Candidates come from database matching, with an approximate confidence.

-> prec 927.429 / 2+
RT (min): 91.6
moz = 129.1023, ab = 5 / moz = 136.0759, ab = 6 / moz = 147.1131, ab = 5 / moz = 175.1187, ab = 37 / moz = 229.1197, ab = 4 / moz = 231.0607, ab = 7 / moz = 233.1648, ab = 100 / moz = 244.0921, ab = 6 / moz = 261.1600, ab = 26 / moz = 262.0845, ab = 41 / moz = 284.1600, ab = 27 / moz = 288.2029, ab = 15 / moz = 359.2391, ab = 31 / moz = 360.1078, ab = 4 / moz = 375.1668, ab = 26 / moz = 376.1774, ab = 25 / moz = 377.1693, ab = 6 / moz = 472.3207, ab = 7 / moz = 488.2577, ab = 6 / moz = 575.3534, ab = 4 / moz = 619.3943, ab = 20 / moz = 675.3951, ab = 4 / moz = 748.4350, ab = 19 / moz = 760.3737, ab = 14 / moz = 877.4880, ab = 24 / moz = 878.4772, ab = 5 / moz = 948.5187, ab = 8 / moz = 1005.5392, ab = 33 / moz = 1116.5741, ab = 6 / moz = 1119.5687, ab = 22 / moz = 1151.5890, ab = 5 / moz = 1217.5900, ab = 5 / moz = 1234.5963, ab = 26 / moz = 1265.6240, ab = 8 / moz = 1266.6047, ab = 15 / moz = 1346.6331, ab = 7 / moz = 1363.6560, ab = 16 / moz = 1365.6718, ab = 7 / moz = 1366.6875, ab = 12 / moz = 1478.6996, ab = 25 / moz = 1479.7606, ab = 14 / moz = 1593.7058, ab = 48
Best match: FIDDQ(+0.98)DNGAEEFLALR
Certainty: firm, 98%
Runners-up: none found
Modifications: deamidation on Q5
Calculated monoisotopic mass: 1852.8479 Da
Backbone bonds with an ion: 14 of 15
Protein match: Ketol-acid reductoisomerase (ilvC, A0ACD4B1R5)
Location: 292-307
Precursor neutral mass: 1852.843 Da
Order taken from the database: F1-I2
What each peak is:
y1	175.1187
int. ID	229.1197
int. DD	231.0607
a2	233.1648
b2	261.1600
y2	288.2029
y3	359.2391
y4	472.3207
y5	619.3943
y6	748.4350
y7	877.4880
y8	948.5187
y9	1005.5392
y10	1119.5687
y11-17	1217.5900
y11	1234.5963
y12-17	1346.6331
y12	1363.6560
y13	1478.6996
y14	1593.7058

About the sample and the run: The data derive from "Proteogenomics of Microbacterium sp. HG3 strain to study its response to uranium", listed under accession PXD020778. Taxonomy: Microbacterium sp. The sample: strain: HG3. Cleaved with trypsin. Data acquired on Q Exactive HF.